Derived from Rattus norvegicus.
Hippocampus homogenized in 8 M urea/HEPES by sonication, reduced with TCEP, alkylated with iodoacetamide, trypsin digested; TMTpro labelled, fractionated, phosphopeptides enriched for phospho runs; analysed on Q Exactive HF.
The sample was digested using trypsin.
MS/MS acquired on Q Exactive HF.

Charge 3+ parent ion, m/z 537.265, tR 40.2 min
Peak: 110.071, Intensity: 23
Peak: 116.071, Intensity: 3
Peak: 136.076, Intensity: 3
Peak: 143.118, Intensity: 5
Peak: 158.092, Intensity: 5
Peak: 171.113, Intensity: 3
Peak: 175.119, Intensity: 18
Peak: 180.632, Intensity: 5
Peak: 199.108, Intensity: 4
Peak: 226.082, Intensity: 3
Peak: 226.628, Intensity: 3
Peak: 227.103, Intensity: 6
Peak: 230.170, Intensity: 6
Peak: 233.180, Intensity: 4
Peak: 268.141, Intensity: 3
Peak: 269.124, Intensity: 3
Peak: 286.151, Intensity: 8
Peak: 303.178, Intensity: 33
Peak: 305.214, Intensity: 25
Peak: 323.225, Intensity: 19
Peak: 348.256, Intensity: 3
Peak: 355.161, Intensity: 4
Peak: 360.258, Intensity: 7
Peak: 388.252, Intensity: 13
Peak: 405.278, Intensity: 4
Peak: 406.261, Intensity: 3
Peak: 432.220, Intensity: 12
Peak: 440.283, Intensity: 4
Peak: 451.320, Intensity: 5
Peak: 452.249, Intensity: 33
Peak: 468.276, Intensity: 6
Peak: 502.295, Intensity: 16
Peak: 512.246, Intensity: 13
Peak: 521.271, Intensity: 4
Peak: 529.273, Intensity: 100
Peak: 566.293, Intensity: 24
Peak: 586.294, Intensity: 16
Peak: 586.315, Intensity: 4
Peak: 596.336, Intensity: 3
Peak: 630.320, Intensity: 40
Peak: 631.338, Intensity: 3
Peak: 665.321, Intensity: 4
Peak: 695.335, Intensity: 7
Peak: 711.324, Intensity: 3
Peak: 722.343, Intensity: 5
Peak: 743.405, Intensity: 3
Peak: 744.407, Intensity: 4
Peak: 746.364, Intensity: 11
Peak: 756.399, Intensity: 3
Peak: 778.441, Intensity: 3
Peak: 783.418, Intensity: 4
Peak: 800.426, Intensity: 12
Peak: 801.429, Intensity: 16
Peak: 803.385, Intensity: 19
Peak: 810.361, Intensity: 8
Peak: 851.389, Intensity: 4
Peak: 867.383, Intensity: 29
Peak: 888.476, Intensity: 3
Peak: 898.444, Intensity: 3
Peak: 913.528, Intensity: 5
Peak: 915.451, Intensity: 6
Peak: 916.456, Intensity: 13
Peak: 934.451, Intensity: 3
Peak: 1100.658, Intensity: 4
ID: (+304.21)-M(+15.99)NEDGLTPEQR (0.99)
Mods: a TMTpro tag on the N-terminus and oxidation on M1 | Chemical formula: C59[13C]7H109N17[15N]2O25S | Cleavages seen: 10 of 10 | From protein: Visinin-like protein 1 (Vsnl1, P62762) | Precursor neutral mass: 1608.773 Da | Order not fixed by the main ion series: none
Matched peaks: 175.119 -> y1 | 303.178 -> y2 | 432.220 -> y3 | 529.273 -> y4 | 630.320 -> y5 | 743.405 -> y6 | 800.426 -> y7 | 915.451 -> y8 | 452.249 -> b1 | 566.293 -> b2 | 695.335 -> b3 | 810.361 -> b4 | 867.383 -> b5 | 158.092 -> y1-NH3 | 286.151 -> y2-NH3 | 512.246 -> y4-NH3 | 502.295 -> b2-CH4SO | 631.338 -> b3-CH4SO | 746.364 -> b4-CH4SO | 803.385 -> b5-CH4SO | 143.118 -> internal GL-CO | 171.113 -> internal GL | 199.108 -> internal TP | 227.103 -> internal PE | 355.161 -> internal PEQ | 305.214 -> intact tag